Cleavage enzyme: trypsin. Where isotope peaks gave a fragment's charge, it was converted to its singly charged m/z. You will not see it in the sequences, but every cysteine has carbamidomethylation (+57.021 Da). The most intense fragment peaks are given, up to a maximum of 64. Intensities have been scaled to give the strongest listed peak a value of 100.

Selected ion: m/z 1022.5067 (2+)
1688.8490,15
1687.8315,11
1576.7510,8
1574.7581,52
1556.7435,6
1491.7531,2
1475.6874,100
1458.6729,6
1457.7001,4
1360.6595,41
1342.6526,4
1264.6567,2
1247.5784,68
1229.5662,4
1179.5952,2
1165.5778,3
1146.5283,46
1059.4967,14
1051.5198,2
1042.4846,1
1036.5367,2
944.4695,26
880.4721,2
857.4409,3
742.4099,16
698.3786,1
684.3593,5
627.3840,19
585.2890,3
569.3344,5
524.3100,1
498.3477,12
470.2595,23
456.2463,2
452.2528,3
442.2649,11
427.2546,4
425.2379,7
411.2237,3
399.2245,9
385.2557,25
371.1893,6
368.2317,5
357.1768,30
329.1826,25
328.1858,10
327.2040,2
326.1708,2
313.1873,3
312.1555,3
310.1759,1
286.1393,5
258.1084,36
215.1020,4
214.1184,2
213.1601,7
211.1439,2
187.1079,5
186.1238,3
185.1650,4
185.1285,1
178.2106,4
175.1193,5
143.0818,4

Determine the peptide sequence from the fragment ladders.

The neutral mass is 2042.999 Da for the 2+ precursor at m/z 1022.5067.

y series | from C-terminus | start H2O + H+ (19.018):
y1 175.1193: +156.1015 = R
y3 385.2557: +210.1364 = maybe L/I + P; order not shown
y5 627.3840: +242.1283 = maybe E + L/I, or K + N; order not shown
y6 742.4099: +115.0259 = D
y7 857.4409: +115.0310 = D
y8 944.4695: +87.0286 = S
y9 1059.4967: +115.0272 = D
y10 1146.5283: +87.0316 = S
y11 1247.5784: +101.0501 = T
y12 1360.6595: +113.0811 = L/I
y13 1475.6874: +115.0279 = D
y14 1574.7581: +99.0707 = V
y15 1687.8315: +113.0734 = L/I
The whole peptide (MH+) lies 356.17 above the last y ion, matching an unread stretch

b ladder as read from the N-terminus, with a proton (1.007) as the base:
b2 143.0818: +142.0745 = perhaps A + A
b3 258.1084: +115.0266 = D
b4 357.1768: +99.0684 = V
b5 470.2595: +113.0827 = L/I
b6 569.3344: +99.0749 = V
b7 684.3593: +115.0249 = D

Reading, N- to C-terminus: <142.0745>DVLVDLTSDSDD<242.1283><210.1364>R (unresolved stretches are given as masses). Mass does not tell L from I, so L stands for either.

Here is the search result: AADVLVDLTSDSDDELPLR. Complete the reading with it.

142.0745: AA, 142.074 by calculation
242.1283: EL, 242.127 by calculation
210.1364: PL, 210.137 by calculation
Its calculated mass is 2043.001 Da, and the precursor gives 2042.999.

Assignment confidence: firm
Ion assignments:
143.0818: b(2)
175.1193: y(1)
185.1650: internal VL-CO
187.1079: internal DV-CO
211.1439: internal LP
213.1601: internal VL
215.1020: internal DV
258.1084: b(3)
286.1393: internal ADV
328.1858: internal DVL
329.1826: a(4)
357.1768: b(4)
368.2317: y(3)-NH3
385.2557: y(3)
399.2245: internal ADVL
427.2546: internal DVLV
442.2649: a(5)
452.2528: b(5)-H2O
470.2595: b(5)
569.3344: b(6)
627.3840: y(5)
684.3593: b(7)
742.4099: y(6)
857.4409: y(7)
880.4721: b(9)-H2O
944.4695: y(8)
1059.4967: y(9)
1146.5283: y(10)
1229.5662: y(11)-H2O
1247.5784: y(11)
1342.6526: y(12)-H2O
1360.6595: y(12)
1458.6729: y(13)-NH3
1475.6874: y(13)
1556.7435: y(14)-H2O
1574.7581: y(14)
1687.8315: y(15)
1688.8490: y(15) iso1